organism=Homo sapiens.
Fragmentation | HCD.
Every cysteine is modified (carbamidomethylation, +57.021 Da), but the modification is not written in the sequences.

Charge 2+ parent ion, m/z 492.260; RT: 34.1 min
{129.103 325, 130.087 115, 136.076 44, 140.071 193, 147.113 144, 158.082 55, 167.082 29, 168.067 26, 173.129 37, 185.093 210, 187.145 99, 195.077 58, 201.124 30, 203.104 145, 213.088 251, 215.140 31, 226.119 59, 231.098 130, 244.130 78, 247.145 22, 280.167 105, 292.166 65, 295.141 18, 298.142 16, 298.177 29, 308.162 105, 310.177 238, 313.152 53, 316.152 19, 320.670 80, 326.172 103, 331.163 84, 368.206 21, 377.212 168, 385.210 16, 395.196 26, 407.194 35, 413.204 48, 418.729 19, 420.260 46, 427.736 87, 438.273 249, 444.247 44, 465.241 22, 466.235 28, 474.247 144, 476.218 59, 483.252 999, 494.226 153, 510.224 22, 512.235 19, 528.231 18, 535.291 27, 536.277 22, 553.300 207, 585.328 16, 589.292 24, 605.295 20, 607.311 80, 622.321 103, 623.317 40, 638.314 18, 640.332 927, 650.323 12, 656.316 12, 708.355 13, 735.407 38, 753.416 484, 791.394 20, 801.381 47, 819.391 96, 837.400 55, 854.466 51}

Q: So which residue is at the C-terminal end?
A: Lysine (K)

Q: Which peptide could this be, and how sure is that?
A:
1) ETLSDKYK (confident)

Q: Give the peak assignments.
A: 483.252 precursor-H2O++, 640.332 y5, 753.416 y6, 129.103 y1-H2O, 213.088 b2-H2O, 438.273 y3, 310.177 y2, 553.300 y4, 377.212 y6++, 494.226 int(SDKY), 203.104 a2, 147.113 y1, 231.098 b2, 130.087 y1-NH3, 622.321 y5-H2O, 326.172 b3-H2O, 187.145 int(TL-CO), 819.391 b7-H2O, 427.736 y7++, 331.163 int(SDK), 320.670 y5++, 244.130 int(DK), 292.166 y2-H2O, 837.400 b7, 313.152 int(SDK-H2O), 854.466 y7, 413.204 b4-H2O, 420.260 y3-H2O, 444.247 int(LSDK), 136.076 imm Y, 735.407 y6-H2O, 173.129 int(LS-CO), 407.194 int(DKY), 215.140 int(TL), 201.124 int(LS), 535.291 y4-H2O, 536.277 y4-NH3, 368.206 y6-H2O++, 418.729 y7-H2O++, 316.152 int(LSD), 528.231 b5-H2O, 298.142 int(LSD-H2O)

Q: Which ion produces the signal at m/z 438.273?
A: The peak at m/z 438.273 is assigned to y3, which represents the last 3 residues (KYK), charge 1+.

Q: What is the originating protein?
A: Leucine-rich repeat neuronal protein 1 (LRRN1, Q6UXK5), residues 470 to 477.

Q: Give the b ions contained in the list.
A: b2 and b7.